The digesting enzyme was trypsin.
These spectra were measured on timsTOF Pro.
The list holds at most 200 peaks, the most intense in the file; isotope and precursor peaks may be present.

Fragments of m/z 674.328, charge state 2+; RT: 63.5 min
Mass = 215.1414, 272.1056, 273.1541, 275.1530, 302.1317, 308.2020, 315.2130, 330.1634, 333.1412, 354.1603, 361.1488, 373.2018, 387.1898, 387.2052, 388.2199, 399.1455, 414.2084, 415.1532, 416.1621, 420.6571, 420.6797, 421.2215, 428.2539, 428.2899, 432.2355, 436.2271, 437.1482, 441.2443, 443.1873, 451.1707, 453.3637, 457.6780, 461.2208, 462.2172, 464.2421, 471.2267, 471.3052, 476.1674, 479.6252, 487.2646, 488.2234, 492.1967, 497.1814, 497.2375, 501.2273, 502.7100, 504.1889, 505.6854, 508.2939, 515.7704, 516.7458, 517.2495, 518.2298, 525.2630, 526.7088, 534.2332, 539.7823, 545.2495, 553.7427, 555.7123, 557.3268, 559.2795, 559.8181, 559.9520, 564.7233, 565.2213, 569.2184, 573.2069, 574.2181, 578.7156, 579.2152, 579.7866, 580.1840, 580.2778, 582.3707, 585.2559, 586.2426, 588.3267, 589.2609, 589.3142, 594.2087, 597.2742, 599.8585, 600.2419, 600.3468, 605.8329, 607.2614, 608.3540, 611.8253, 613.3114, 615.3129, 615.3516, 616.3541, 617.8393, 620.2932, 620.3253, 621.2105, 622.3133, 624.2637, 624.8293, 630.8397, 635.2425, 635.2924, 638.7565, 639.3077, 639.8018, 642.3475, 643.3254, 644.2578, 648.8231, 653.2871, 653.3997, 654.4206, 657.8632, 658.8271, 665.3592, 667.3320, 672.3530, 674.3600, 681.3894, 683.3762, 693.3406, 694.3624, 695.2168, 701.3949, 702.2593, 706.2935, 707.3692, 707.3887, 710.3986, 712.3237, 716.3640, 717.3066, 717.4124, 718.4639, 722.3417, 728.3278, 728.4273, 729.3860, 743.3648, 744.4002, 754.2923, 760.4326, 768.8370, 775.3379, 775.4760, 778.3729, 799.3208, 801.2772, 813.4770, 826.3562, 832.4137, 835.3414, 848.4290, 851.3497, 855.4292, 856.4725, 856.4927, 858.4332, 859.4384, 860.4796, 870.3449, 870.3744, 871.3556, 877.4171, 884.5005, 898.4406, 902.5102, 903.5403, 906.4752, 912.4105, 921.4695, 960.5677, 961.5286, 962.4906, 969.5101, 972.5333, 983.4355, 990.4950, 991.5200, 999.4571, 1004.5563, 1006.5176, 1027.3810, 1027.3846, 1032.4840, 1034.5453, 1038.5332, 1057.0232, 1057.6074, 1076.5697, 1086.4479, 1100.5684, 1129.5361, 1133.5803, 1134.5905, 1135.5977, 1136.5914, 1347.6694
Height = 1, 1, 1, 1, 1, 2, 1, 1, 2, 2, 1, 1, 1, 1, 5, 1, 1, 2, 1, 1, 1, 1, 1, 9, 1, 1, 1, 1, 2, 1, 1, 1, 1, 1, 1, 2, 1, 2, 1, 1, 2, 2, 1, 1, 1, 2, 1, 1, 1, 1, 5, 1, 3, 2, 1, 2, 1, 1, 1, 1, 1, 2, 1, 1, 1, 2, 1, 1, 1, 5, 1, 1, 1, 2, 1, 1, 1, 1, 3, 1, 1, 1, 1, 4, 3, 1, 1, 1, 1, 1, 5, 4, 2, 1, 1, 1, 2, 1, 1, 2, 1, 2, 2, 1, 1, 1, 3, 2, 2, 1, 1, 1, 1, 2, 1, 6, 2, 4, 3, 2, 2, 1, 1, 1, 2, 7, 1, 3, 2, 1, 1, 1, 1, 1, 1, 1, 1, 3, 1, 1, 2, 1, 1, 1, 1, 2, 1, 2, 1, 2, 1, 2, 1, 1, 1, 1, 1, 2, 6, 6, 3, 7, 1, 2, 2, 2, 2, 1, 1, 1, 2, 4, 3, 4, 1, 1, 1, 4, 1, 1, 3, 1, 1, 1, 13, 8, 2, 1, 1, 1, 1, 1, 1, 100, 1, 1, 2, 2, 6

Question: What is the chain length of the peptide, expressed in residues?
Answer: 11 residues in total.

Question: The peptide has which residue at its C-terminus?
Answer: That is lysine (K).

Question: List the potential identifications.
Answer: AFPC(pam)WDEPAIK (secure)

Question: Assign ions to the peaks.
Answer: y4 = 428.29, y8++ = 516.75, y8++ iso1 = 517.25, y5 = 557.33, y6 = 672.35, internal-PC(pam)WDE = 702.26, y7 = 858.43, y7 iso1 = 859.44, y8 = 1032.48, y9 = 1129.54

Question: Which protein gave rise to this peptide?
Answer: Puromycin-sensitive aminopeptidase (NPEPPS, P55786), residues 187 to 197.

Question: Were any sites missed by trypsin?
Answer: Count: 0.

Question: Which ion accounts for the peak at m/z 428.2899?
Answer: m/z 428.2899, ion y4, the last 4 residues (PAIK), charge 1+.

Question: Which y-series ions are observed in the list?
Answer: y4, y5, y6, y7, y8 and y9.